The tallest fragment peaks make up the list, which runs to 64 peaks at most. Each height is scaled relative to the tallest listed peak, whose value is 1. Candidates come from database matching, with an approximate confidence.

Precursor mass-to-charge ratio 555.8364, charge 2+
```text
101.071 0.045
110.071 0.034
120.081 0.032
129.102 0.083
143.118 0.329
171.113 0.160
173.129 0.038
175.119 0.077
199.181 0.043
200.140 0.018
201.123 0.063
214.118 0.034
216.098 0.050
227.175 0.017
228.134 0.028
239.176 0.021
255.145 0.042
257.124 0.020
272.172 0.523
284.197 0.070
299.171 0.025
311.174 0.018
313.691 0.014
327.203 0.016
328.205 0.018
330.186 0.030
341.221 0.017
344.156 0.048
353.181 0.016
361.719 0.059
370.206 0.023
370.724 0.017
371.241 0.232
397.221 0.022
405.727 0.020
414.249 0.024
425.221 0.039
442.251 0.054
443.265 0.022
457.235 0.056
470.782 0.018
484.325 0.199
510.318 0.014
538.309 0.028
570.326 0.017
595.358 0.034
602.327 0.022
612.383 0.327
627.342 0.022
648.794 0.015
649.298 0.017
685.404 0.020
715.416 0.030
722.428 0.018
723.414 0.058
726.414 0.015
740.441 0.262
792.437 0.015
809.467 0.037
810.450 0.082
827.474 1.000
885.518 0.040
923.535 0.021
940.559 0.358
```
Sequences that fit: {"GIISQQLVPR": "99%"}
Modified residues: none
Chemical formula: C49H87N15O14
Mass error: +2.3 ppm
Share of listed intensity explained: 76%
Bond coverage: 8 of 9
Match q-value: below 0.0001
From protein: Twitching motility protein (Amuc_0165, B2ULW5)
Location: 270-279
Taxon: Akkermansia muciniphila
Measured neutral mass: 1109.658 Da
What each peak is:
827.474 → y7
272.172 → y2
940.559 → y8
143.118 → a2
612.383 → y5
371.241 → y3
484.325 → y4
171.113 → b2
810.450 → y7-NH3
175.119 → y1
284.197 → b3
201.123 → IS internal
216.098 → SQ internal
344.156 → SQQ internal
101.071 → imm Q
199.181 → II-CO internal
255.145 → y2-NH3
173.129 → IS-CO internal
809.467 → y7-H2O
595.358 → y5-NH3
370.206 → QQL internal
627.342 → b6
923.535 → y8-NH3
257.124 → QQ internal
405.727 → y7-NH3++
470.782 → y8++
227.175 → II internal
370.724 → y6++
341.221 → QLV internal

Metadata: organism=Akkermansia muciniphila ATCC BAA-835. Conditions of this sample: strain: MucT (ATCC BAA-835); material: cells; medium: basal medium; treatment: vehicle control; time: 21 h. Peptides were generated by digestion with trypsin. Acquired on Orbitrap Exploris 480 with HCD.